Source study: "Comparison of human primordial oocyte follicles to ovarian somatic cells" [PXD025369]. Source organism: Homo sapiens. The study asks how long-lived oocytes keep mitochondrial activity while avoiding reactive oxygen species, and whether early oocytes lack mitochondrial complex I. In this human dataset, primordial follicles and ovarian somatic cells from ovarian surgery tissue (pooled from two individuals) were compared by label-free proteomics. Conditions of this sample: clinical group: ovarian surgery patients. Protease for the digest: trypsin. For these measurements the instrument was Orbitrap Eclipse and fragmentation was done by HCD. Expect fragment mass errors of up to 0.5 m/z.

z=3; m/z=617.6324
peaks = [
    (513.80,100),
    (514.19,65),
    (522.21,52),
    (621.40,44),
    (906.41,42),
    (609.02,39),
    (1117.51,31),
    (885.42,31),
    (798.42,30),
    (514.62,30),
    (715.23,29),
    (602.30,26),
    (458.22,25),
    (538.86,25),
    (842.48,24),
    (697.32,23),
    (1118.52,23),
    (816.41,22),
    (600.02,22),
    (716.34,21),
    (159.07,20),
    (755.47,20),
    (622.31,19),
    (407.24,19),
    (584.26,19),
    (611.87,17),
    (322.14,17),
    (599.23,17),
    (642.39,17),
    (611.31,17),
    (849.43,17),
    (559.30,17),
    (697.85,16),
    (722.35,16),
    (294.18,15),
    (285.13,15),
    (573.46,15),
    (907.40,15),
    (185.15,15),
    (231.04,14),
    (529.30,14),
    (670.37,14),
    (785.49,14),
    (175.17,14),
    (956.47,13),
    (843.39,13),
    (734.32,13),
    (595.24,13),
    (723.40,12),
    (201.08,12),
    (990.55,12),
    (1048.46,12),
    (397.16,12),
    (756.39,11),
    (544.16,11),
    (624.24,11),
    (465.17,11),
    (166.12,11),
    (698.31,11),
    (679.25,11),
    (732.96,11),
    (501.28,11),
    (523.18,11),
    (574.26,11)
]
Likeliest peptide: FHSETLTEGDLVDLM[+15.9949]K - very high
Elemental formula: C80H127N19O29S | Precursor error: -0.8 ppm | From protein: Carbonyl reductase [NADPH] 3 (CBR3, O75828) | Organism: Homo sapiens | Neutral mass: 1849.875 Da | Order taken from the database: F1-H2, S3-E4, L6-T7, M15-K16
Explained peaks:
285.13 b2
294.18 y2
407.24 y3
501.28 b4
522.21 y4
523.18 y4+i
559.30 b10²⁺
584.26 b5-H2O
602.30 b5
611.87 p-H2O³⁺
621.40 y5
622.31 y5+i
697.32 b6-H2O
734.32 y6
798.42 b7-H2O
816.41 b7
849.43 y7
906.41 y8
907.40 y8+i
1117.51 b10
1118.52 b10+i